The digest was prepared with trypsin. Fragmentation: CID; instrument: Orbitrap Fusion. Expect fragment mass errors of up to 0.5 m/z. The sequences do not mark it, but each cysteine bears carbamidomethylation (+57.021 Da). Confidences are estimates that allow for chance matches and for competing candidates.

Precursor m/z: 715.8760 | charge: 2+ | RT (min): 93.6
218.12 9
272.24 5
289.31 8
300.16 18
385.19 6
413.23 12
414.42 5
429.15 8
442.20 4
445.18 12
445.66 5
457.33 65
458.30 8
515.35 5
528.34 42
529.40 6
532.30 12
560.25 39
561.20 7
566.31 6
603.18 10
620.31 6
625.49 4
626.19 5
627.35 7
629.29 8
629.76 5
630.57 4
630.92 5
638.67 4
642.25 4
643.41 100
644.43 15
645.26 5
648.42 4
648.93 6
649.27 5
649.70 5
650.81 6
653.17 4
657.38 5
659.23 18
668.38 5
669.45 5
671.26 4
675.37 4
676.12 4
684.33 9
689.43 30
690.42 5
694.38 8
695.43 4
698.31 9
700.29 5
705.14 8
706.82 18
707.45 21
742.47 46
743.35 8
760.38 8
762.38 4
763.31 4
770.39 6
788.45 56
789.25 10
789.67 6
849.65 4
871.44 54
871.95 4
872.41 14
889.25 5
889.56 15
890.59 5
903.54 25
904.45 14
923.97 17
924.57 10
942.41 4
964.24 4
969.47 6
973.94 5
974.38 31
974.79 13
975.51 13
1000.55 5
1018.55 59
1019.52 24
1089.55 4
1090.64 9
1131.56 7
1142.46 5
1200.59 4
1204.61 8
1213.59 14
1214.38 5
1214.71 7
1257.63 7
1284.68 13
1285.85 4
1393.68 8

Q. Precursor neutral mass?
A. Subtract 1.00728 from the m/z and multiply the result by 2: 1429.737 Da.

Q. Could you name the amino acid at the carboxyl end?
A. Lysine, i.e. K.

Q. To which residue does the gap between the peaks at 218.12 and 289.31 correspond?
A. The two peaks differ by 71.19; this matches alanine (A), residue mass 71.04.

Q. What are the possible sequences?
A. GLELFEVDAPAAAK (confident, 99%)

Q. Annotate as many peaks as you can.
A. 218.12 is y2, 289.31 is y3, 457.33 is y5, 528.34 is y6, 643.41 is y7, 742.47 is y8, 871.44 is y9, 1018.55 is y10, 1131.56 is y11, 566.31 is y11²⁺, 300.16 is b3, 413.23 is b4, 560.25 is b5, 689.43 is b6, 788.45 is b7, 903.54 is b8, 974.38 is b9, 1142.46 is b11, 1213.59 is b12, 1284.68 is b13, 1000.55 is y10-H2O, 770.39 is b7-H2O, 385.19 is a4, 532.30 is a5, 706.82 is precursor-H2O²⁺, 458.30 is y5 13C, 529.40 is y6 13C, 561.20 is b5 13C, 644.43 is y7 13C, 690.42 is b6 13C, 743.35 is y8 13C, 904.45 is b8 13C, 1019.52 is y10 13C, 1285.85 is b13 13C

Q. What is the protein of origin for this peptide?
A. SUI1 domain-containing protein (AB1Y20_002849, A0AB34JAJ4), residues 141 to 154.

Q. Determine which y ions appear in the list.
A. y2, y3, y5, y6, y7, y8, y9, y10 and y11.